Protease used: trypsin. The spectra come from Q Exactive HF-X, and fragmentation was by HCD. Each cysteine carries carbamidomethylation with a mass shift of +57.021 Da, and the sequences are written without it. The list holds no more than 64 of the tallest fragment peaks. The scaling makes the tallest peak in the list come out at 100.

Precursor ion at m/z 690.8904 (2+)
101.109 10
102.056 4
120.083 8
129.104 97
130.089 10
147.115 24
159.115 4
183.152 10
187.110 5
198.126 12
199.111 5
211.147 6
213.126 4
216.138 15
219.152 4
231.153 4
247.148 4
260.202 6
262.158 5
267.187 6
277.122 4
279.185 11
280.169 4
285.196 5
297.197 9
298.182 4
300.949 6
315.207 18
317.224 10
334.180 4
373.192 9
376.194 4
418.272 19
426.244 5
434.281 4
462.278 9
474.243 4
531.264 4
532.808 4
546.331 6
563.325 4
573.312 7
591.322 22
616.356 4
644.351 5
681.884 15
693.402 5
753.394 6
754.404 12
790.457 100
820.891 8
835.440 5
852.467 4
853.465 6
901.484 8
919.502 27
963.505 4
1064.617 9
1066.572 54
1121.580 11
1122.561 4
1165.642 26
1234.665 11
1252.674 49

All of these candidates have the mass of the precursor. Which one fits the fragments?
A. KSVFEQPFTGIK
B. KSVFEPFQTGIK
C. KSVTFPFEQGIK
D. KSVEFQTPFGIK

Answer: B

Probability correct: 99%
Fragment annotation:
mz,ion
101.11,a1
102.06,E immonium
120.08,F immonium
129.10,y1-H2O
130.09,y1-NH3
147.12,y1
159.12,internal-SV-CO
187.11,internal-SV
198.13,b2-H2O
199.11,b2-NH3
216.14,b2
219.15,internal-VF-CO
247.15,internal-VF
260.20,y2
277.12,internal-FE
297.20,b3-H2O
298.18,b3-NH3
315.21,b3
317.22,y3
334.18,internal-SVF
373.19,internal-PFQ
376.19,internal-VFE
418.27,y4
434.28,a4
462.28,b4
474.24,internal-PFQT
531.26,internal-PFQTG
546.33,y5
563.33,a5
573.31,b5-H2O
591.32,b5
644.35,internal-PFQTGI
681.88,p-H2O^2+
693.40,y6
790.46,y7
835.44,b7
901.48,y8-H2O
919.50,y8
963.51,b8
1066.57,y9
1121.58,b10
1165.64,y10
1234.67,b11
1252.67,y11